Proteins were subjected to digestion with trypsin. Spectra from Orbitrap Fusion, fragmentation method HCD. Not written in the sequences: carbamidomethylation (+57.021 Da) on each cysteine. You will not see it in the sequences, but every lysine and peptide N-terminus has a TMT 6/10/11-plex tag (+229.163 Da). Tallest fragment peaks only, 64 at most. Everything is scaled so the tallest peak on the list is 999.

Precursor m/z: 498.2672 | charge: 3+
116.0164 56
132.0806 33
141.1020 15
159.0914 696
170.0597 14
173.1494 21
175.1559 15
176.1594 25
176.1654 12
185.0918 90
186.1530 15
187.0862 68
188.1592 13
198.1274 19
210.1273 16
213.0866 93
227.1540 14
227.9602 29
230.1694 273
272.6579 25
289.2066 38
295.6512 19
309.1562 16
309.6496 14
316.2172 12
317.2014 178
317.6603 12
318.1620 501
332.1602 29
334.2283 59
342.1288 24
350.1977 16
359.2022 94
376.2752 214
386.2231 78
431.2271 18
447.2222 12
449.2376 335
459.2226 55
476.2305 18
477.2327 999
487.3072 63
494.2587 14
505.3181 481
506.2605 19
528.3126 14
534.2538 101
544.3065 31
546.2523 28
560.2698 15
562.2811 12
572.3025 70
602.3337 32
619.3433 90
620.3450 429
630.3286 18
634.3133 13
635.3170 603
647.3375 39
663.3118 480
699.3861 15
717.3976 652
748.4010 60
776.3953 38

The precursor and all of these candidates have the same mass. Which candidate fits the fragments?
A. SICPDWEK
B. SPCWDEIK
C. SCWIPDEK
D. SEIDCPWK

C, sequence SCWIPDEK. For the b and y ions, the match counts are 3 for A, 2 for B, 9 for C and 2 for D.

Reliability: almost certain
Peak labels: {"159.09": "imm. W", "185.09": "int PD-CO", "213.09": "int PD", "230.17": "tag ion", "289.21": "a1", "317.20": "b1", "342.13": "int PDE", "350.20": "y4-H2O(2+)", "359.20": "y4(2+)", "376.28": "y1", "449.24": "a2", "459.22": "b2-H2O", "477.23": "b2", "487.31": "y2-H2O", "505.32": "y2", "602.33": "y3-H2O", "620.35": "y3", "635.32": "a3", "663.31": "b3", "699.39": "y4-H2O", "717.40": "y4", "748.40": "a4", "776.40": "b4"}